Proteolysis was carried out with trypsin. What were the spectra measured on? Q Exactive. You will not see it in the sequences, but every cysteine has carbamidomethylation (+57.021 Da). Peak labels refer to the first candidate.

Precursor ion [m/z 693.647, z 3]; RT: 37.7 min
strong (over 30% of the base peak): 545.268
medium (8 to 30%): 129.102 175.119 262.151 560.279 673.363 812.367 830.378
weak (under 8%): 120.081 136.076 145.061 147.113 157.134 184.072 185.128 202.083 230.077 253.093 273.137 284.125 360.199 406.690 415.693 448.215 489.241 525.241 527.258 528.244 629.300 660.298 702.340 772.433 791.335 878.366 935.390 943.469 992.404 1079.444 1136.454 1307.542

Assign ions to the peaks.
* 175.119 = y(1)
* 262.151 = y(2)
* 448.215 = y(4)
* 545.268 = y(5)
* 273.137 = y(5)²⁺
* 660.298 = y(6)
* 791.335 = y(7)
* 878.366 = y(8)
* 935.390 = y(9)
* 992.404 = y(10)
* 1079.444 = y(11)
* 1136.454 = y(12)
* 525.241 = b(5)
* 830.378 = b(8)
* 415.693 = b(8)²⁺
* 943.469 = b(9)
* 527.258 = y(5)-H2O
* 528.244 = y(5)-NH3
* 812.367 = b(8)-H2O
* 406.690 = b(8)-H2O²⁺
* 145.061 = internal GS
* 184.072 = internal GSG-H2O
* 202.083 = internal GSG
* 253.093 = internal HD
* 284.125 = internal PGE
* 120.081 = immonium F

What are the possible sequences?
KGSHDFGTIGSGGSMDPGESR
Confidence: near certain, 99%

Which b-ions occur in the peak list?
b5, b8 and b9.